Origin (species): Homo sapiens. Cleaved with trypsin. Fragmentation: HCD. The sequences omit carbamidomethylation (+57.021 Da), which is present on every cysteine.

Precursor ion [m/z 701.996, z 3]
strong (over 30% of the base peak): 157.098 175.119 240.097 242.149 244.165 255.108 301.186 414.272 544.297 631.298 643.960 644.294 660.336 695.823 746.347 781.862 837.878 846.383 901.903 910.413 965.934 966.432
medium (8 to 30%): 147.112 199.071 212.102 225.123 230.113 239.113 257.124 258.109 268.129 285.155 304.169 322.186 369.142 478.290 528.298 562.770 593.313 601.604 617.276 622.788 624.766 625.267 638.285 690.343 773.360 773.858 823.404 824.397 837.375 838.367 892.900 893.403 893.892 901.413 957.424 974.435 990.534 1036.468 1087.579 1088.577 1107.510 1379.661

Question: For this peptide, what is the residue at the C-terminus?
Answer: Arginine (R).

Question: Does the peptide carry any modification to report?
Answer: Yes - carbamylation on the N-terminus.

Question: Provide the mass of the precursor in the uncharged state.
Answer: From (m/z − 1.00728) × 3 we get 2102.966 Da.

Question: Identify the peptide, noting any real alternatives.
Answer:
1. (carb)-LQQEATEHATESEERFR - 99%

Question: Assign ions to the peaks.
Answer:
- 157.098: b1
- 175.119: y1
- 230.113: internal-QE-CO
- 240.097: internal-QE-H2O
- 257.124: internal-QQ
- 258.109: internal-QE
- 268.129: b2-NH3
- 285.155: b2
- 304.169: y4 2+
- 322.186: y2
- 478.290: y3
- 562.770: y9 2+
- 622.788: y10-NH3 2+
- 631.298: y10 2+
- 695.823: y11 2+
- 746.347: y12 2+
- 781.862: y13 2+
- 823.404: y6
- 837.375: y14-H2O 2+
- 837.878: y14-NH3 2+
- 846.383: y14 2+
- 901.413: y15-H2O 2+
- 901.903: y15-NH3 2+
- 910.413: y15 2+
- 965.934: y16-NH3 2+
- 966.432: y16-NH3 2+ 13C
- 974.435: y16 2+
- 1036.468: y8-NH3
- 1107.510: y9-NH3

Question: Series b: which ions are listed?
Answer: b1 and b2.